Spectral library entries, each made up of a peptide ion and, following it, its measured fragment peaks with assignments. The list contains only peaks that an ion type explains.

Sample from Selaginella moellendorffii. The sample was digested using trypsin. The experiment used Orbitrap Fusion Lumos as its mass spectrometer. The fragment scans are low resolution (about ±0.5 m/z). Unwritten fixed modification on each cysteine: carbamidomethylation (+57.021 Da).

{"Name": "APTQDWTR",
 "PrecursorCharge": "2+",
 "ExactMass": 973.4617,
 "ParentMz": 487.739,
 "peaks": [[403.9, 13, "y6++"], [452.4, 59, "y7++"], [462.3, 10, "y3"], [479.0, 100, "precursor-H2O++"], [513.4, 6, "b5"], [577.4, 17, "y4"], [578.4, 6, "y4 iso1"], [705.5, 14, "y5"], [706.5, 5, "y5 iso1"], [806.6, 26, "y6"], [807.6, 10, "y6 iso1"]]}
Confidence in the match: 0.99

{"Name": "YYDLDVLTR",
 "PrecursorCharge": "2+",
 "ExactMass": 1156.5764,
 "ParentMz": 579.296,
 "peaks": [[299.3, 21, "a2"], [327.3, 18, "b2"], [389.4, 8, "y3"], [442.2, 13, "b3"], [443.4, 4, "b3 iso1"], [488.5, 4, "y4"], [555.4, 8, "b4"], [570.6, 28, "precursor-H2O++"], [603.5, 29, "y5"], [604.5, 9, "y5 iso1"], [670.6, 11, "b5"], [671.4, 3, "b5 iso1"], [716.6, 11, "y6"], [769.6, 4, "b6"], [831.7, 100, "y7"], [832.7, 32, "y7 iso1"], [882.6, 6, "b7"], [994.7, 6, "y8"], [995.7, 3, "y8 iso1"]]}
Confidence in the match: 0.99